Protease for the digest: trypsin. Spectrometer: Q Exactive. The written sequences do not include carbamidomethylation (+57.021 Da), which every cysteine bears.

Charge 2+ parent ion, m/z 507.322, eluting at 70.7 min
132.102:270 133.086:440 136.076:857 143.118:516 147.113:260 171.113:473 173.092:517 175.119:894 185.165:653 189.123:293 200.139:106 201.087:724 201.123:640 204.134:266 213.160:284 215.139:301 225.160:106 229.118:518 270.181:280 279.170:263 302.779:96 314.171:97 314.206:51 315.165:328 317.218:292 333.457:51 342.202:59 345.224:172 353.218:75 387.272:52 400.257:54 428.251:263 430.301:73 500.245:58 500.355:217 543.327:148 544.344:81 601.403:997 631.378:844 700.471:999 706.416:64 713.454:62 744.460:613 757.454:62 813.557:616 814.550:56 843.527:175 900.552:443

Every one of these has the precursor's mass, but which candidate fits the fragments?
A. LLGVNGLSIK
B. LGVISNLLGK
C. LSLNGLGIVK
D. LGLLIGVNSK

B, namely LGVISNLLGK. b and y ions matched: 3 for A, 11 for B, 5 for C and 4 for D.

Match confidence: 99%
Assignments: a(2) = 143.12 | y(1) = 147.11 | b(2) = 171.11 | y(2) = 204.13 | b(3) = 270.18 | internal ISN = 315.17 | y(3) = 317.22 | internal ISNL = 428.25 | y(4) = 430.30 | y(5) = 544.34 | y(6) = 631.38 | y(7) = 744.46 | y(8) = 843.53 | y(9) = 900.55